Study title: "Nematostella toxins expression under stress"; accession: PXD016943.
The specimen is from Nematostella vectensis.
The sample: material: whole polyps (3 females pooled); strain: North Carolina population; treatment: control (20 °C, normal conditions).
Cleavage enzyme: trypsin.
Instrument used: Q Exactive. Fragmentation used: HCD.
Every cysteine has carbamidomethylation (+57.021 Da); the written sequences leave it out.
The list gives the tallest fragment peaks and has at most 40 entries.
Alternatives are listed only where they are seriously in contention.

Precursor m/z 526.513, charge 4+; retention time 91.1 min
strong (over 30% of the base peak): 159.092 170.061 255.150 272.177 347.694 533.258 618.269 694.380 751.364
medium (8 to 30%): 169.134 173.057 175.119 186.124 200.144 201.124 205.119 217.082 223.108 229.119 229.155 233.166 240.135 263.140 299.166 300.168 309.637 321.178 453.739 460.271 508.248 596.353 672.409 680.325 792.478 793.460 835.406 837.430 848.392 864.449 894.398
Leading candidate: DGLENVHGEEVMVPHWVR (0.90)
Modified residues: none; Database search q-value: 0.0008; Order not fixed by the main ion series: D1-G2, L3-M12, W16-V17
Marked peaks: imm(W) at 159.092, b(2)+ at 173.057, y(1)+ at 175.119, y(4)++ at 299.166, y(5)++ at 347.694, y(3)+ at 460.271, y(5)+ at 694.380, y(6)+ at 793.460